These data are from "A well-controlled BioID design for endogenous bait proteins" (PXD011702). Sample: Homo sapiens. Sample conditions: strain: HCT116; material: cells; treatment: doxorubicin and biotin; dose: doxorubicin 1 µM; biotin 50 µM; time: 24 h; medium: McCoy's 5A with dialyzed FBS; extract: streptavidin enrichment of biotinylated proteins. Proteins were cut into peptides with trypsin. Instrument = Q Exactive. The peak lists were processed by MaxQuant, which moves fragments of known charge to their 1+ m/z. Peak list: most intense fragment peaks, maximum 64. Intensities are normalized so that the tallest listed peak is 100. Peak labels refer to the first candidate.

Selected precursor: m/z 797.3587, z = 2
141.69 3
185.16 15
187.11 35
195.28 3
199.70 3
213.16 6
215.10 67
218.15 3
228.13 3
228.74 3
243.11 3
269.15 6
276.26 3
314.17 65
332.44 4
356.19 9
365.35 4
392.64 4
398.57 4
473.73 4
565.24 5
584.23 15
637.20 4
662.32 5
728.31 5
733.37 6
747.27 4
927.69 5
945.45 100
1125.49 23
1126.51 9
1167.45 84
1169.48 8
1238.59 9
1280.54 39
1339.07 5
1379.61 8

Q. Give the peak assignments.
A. y2 +AK = 218.15, y6 = 662.32, y7 +A = 733.37, y9 +PD = 945.45, y10 +C[+119.0041] = 1167.45, y10^2+ = 584.23, y11 +I = 1280.54, y12 +V = 1379.61, b2 +DV = 215.10, b3 +V = 314.17, b6-H2O = 728.31, a2 = 187.11, int(VI-CO) = 185.16, int(VI) = 213.16

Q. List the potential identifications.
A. DVVIC[+119.0041]PDASLEDAK (0.90)